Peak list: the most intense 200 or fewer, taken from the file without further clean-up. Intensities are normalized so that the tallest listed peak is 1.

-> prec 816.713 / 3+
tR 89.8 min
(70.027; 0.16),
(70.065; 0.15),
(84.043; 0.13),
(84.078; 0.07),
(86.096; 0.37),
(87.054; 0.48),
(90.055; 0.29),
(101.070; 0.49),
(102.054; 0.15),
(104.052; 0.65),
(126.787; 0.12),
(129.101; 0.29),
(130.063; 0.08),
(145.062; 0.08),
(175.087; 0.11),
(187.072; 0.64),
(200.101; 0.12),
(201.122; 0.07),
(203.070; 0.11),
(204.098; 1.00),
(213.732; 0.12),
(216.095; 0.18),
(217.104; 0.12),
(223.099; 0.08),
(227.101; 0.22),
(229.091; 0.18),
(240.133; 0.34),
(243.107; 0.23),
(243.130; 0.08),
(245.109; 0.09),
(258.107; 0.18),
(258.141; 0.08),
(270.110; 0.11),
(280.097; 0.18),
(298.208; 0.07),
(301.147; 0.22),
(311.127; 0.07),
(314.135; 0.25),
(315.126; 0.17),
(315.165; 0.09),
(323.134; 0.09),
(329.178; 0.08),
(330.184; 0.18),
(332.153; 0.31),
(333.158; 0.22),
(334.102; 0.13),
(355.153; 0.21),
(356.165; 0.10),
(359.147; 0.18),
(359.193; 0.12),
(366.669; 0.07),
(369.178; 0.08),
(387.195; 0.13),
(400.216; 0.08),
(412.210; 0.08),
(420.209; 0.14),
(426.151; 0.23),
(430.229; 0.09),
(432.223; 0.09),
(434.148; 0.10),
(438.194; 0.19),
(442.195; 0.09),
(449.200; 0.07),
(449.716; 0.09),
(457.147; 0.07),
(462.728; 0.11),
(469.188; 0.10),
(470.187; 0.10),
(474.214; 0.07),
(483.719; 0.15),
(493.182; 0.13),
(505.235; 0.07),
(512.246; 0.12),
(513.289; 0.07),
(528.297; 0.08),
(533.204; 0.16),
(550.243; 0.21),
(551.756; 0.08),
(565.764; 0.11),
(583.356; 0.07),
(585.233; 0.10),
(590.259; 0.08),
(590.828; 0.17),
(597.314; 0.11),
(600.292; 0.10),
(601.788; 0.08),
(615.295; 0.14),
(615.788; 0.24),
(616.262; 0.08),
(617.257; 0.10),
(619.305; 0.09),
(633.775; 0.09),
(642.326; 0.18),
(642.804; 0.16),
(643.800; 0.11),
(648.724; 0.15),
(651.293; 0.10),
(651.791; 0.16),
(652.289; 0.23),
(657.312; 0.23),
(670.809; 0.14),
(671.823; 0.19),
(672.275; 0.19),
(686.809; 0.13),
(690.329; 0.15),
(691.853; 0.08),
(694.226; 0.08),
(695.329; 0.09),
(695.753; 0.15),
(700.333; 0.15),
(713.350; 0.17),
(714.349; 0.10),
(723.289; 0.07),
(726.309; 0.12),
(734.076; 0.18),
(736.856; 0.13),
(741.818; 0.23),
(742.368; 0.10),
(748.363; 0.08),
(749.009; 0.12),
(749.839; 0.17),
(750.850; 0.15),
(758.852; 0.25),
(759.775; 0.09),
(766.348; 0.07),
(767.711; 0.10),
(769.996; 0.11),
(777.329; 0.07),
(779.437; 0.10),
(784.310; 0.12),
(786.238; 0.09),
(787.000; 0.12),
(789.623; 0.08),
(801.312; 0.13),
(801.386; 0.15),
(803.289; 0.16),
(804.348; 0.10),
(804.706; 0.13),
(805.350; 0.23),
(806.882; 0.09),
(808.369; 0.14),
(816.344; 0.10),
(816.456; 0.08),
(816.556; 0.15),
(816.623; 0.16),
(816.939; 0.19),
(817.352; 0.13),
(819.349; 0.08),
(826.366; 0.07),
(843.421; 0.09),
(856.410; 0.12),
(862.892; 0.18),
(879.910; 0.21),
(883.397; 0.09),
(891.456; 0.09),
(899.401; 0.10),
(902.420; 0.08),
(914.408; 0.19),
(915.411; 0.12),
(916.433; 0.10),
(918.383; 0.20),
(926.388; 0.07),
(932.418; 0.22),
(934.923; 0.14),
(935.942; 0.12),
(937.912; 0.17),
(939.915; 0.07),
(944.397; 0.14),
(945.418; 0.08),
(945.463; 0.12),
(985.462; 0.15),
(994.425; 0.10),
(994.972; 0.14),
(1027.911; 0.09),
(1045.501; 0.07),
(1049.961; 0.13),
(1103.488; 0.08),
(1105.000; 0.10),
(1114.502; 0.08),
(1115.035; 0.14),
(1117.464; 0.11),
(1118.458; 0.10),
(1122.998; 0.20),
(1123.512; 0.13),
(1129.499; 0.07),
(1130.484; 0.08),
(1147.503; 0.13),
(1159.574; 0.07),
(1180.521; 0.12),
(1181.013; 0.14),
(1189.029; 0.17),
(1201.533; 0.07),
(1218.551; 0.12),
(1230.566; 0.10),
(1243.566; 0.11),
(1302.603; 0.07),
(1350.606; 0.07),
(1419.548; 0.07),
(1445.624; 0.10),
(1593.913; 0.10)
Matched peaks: 90.06 (y1 +A), 204.10 (y2 +N), 332.15 (y3 +Q), 819.35 (y7), 932.42 (y8 +L), 1147.50 (y10 +SQ), 1218.55 (y11 +A), 258.14 (b2 +EK), 359.19 (b3 +T), 713.35 (b6 +PEQ), 1117.46 (b10), 1230.57 (b11 +L), 615.79 (b11^2), 651.29 (b12^2 +A), 758.85 (b14^2 +SQ), 879.91 (b16^2 +LE), 1123.00 (b20^2), 187.07 (y2-NH3), 315.13 (y3-NH3), 914.41 (y8-H2O), 1129.50 (y10-H2O), 1130.48 (y10-NH3), 1201.53 (y11-NH3), 240.13 (b2-H2O), 695.33 (b6-H2O), 449.20 (b8-H2O^2), 550.24 (b10-H2O^2), 642.80 (b12-NH3^2), 749.84 (b14-H2O^2), 806.88 (b15-NH3^2), 934.92 (b17-H2O^2), 985.46 (b18-H2O^2), 1049.96 (b19-H2O^2), 1114.50 (b20-NH3^2), 102.05 (a1), 329.18 (internal SQL), 400.22 (internal LASQ), 70.07 (imm P), 84.04 (imm E-H2O), 86.10 (imm L/I), 87.05 (imm N), 101.07 (imm Q), 104.05 (imm M), 714.35 (b6 M+1), 915.41 (y8-H2O M+1), 1118.46 (b10 M+1)
Leading candidate: EKTPEQAMSDLASQLEQTEQNA - 90%
PTMs: none
Formula: C99H162N28O42S
Backbone bonds with an ion: 12 of 21
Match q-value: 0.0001
Measured neutral mass: 2447.117 Da
Order not shown by the fragments: E1-K2, P4-Q6, A7-D10, S13-Q14, Q17-E19

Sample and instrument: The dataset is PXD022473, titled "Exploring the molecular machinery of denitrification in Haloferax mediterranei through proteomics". This sample is of Haloferax mediterranei ATCC 33500 origin. Proteins were subjected to digestion with trypsin. Fragmentation used: CID.